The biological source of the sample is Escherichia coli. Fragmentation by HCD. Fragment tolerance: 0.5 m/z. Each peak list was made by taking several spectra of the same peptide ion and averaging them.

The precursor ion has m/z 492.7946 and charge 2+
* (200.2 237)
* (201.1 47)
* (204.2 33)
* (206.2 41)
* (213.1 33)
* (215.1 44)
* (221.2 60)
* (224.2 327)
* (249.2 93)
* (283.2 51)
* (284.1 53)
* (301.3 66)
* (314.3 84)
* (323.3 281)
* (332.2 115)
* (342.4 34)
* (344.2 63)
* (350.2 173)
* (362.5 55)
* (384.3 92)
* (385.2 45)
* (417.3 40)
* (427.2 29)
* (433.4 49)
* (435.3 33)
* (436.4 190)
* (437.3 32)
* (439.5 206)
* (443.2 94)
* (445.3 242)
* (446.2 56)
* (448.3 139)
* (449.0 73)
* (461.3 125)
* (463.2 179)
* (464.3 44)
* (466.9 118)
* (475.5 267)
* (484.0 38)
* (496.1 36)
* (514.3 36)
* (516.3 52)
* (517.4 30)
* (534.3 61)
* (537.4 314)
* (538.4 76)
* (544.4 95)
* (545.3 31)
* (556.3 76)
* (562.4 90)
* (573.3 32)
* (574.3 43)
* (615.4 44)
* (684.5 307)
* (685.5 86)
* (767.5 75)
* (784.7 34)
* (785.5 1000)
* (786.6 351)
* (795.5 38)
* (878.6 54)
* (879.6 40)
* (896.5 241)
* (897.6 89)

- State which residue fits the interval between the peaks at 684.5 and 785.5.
  Difference 101.0, in line with threonine (T) (residue mass 101.0).

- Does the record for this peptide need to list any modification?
  Yes. Modification list: a heavy SILAC label on L6.

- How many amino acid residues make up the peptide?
  A total of 9 residues.

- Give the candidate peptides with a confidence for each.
  - AQTFTL(+6)VAK [confident, 99%]

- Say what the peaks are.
  436.4 y4
537.4 y5 +T
684.5 y6 +F
785.5 y7 +T
301.3 b3 +AQT
448.3 b4 +F
767.5 b7 +TL(+6)V
896.5 y8-NH3
283.2 b3-H2O
284.1 b3-NH3
200.2 b2 or y2-H2O
437.3 y4 13C
538.4 y5 13C
685.5 y6 13C
786.6 y7 13C
897.6 y8-NH3 13C